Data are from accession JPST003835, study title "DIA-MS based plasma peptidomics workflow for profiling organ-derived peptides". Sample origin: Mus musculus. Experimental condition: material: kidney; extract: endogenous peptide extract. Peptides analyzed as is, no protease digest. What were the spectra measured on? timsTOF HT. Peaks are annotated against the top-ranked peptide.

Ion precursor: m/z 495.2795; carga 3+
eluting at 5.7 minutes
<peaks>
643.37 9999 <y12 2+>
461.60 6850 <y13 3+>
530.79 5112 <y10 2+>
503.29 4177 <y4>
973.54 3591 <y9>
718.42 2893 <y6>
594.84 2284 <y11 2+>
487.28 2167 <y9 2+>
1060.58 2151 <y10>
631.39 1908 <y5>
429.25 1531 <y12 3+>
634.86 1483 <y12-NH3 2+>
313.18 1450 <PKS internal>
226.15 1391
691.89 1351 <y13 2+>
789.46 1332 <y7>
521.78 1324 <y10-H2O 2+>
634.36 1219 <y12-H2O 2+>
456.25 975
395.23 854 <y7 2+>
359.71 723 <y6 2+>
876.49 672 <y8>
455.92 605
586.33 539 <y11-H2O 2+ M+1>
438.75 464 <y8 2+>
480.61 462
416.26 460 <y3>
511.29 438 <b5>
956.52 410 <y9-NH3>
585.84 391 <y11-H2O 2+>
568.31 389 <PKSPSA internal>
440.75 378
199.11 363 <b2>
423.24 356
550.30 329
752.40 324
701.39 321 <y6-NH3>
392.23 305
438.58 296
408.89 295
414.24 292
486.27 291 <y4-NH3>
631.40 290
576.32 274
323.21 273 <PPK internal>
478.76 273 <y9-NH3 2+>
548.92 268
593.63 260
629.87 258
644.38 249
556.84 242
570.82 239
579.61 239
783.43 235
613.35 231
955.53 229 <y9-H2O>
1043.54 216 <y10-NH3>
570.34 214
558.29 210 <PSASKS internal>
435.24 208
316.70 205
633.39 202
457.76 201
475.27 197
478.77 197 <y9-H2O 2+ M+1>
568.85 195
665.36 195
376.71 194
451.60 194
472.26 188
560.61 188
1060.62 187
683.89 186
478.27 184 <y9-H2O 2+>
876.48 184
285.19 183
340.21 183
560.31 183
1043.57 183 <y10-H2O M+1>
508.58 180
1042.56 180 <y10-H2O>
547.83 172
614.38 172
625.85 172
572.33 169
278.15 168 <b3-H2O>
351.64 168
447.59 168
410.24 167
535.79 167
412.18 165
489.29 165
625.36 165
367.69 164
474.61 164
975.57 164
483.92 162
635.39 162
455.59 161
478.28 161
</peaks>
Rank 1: TPPKSPSASKSRLQ
Confidence in the match: confident, 99%
Modified residues: none
Chemical formula: C63H110N20O21
Monoisotopic mass: 1482.8154 Da
Precursor error: +0.8 ppm
Matched intensity: 79%
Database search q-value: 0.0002
Order not shown by the fragments: R12-Q14